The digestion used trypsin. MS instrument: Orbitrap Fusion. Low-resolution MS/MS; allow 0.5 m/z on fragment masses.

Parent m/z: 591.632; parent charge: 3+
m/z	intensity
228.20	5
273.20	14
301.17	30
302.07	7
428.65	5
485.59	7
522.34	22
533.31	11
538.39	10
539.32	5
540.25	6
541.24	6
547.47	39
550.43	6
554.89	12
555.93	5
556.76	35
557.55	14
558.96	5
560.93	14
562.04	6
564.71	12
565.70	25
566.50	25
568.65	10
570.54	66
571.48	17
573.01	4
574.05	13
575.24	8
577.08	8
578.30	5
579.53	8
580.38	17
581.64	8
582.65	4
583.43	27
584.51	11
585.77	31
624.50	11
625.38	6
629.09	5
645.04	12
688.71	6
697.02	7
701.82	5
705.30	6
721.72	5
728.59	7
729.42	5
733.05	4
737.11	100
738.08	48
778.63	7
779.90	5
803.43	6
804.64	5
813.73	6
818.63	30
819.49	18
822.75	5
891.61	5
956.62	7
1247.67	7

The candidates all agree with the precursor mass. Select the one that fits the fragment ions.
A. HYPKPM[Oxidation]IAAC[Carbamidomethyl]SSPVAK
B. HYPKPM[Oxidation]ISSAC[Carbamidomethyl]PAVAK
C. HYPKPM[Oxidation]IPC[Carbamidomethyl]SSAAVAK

Answer B: HYPKPM[Oxidation]ISSAC[Carbamidomethyl]PAVAK.

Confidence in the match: 99%
Fragment matches: 737.11 y14++; 585.77 prec-H2O+++; 818.63 y15++; 301.17 b2+; 273.20 a2+; 645.04 b11++; 564.71 b10++; 624.50 y12++; 1247.67 y12+; 778.63 b14++; 803.43 y8+